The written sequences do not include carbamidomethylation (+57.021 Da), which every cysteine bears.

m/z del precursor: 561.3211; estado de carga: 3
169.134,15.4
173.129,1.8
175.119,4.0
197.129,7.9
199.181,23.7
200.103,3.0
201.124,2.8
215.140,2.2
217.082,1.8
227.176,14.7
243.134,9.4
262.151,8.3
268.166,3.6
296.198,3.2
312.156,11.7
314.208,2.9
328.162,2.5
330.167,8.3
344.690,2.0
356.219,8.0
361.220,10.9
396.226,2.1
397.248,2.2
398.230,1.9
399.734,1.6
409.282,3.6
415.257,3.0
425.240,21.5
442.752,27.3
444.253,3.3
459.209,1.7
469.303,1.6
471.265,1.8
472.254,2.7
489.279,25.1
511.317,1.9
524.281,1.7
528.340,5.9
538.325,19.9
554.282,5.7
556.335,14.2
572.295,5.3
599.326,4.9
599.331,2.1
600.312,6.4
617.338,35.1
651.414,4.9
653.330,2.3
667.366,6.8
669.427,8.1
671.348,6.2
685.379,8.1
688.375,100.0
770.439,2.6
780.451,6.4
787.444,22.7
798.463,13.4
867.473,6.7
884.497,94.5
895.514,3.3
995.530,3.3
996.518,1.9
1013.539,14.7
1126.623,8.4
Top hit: IIESILEPVAQQVSR (0.99)
PTMs: none; Chemical formula: C74H128N20O24; Explained intensity: 91%; Backbone bonds with an ion: 12 of 14; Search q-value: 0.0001
What each peak is:
* 688.375 = y6
* 884.497 = y8
* 617.338 = y5
* 442.752 = y8^2
* 489.279 = y4
* 199.181 = a2
* 787.444 = y7
* 425.240 = b4-18
* 538.325 = b5-18
* 169.134 = internal-PV-28
* 1013.539 = y9
* 227.176 = b2
* 556.335 = b5
* 798.463 = b7
* 312.156 = internal-IES-18
* 361.220 = y3
* 243.134 = internal-IE
* 1126.623 = y10
* 330.167 = internal-IES
* 262.151 = y2
* 356.219 = b3
* 197.129 = internal-PV
* 867.473 = y8-17
* 780.451 = b7-18
* 600.312 = y5-17
* 671.348 = y6-17
* 528.340 = a5
* 599.326 = y5-18
* 651.414 = b6-18
* 175.119 = y1
* 268.166 = internal-PVA
* 895.514 = b8
* 995.530 = y9-18
* 296.198 = internal-SIL-18
* 200.103 = internal-AQ
* 314.208 = internal-SIL
* 201.124 = internal-SI
* 472.254 = y4-17
* 328.162 = internal-AQQ
* 215.140 = internal-IE-28
* 396.226 = internal-PVAQ
* 344.690 = y6^2
* 996.518 = y9-17
* 217.082 = internal-ES
* 173.129 = internal-SI-28
* 471.265 = y4-18
* 524.281 = internal-PVAQQ

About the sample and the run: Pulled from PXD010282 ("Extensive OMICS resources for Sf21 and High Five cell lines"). Species listed for the study: Spodoptera frugiperda and Trichoplusia ni. Proteolysis: trypsin. Fragment m/z values are singly charged equivalents where a charge could be assigned, and as recorded otherwise.